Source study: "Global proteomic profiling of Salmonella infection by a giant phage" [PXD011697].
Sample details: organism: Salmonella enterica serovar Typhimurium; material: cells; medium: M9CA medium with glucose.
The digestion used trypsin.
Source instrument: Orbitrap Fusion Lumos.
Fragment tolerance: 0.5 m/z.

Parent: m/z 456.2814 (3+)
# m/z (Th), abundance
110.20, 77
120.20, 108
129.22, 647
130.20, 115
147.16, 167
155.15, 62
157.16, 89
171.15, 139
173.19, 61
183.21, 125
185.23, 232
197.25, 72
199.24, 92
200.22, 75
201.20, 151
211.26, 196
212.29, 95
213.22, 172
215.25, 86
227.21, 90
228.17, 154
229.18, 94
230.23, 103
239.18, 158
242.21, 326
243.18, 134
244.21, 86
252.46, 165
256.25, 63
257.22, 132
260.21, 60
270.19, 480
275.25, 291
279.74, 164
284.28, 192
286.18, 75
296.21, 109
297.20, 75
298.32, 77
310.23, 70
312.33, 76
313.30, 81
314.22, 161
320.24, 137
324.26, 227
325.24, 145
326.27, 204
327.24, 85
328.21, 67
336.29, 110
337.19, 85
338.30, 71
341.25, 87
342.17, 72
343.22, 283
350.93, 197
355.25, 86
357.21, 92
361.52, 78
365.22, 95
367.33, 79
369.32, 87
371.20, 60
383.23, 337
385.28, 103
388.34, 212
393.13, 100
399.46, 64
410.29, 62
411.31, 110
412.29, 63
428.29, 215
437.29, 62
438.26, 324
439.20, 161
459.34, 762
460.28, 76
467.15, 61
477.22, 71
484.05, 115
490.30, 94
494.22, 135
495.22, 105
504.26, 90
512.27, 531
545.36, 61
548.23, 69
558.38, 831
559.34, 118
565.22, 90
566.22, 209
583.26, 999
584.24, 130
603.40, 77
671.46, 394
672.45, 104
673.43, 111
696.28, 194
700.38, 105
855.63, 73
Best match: (+26)-ENLEALLVALKK
How sure: 85%
Other candidates: none
PTMs: an acetaldehyde adduct on the N-terminus | Theoretical neutral mass: 1365.8232 Da | Mass error: -0.6 ppm | Share of listed intensity explained: 46% | Measured neutral mass: 1365.822 Da
Annotated peaks: 147.16 (y1); 275.25 (y2); 388.34 (y3); 459.34 (y4); 558.38 (y5); 671.46 (y6); 336.29 (y6^2); 855.63 (y8); 428.29 (y8^2); 270.19 (b2); 383.23 (b3); 512.27 (b4); 583.26 (b5); 490.30 (b9^2); 129.22 (y1-18); 257.22 (y2-18); 365.22 (b3-18); 494.22 (b4-18); 242.21 (a2); 355.25 (a3); 460.28 (y4 isotope); 559.34 (y5 isotope); 584.24 (b5 isotope); 672.45 (y6 isotope)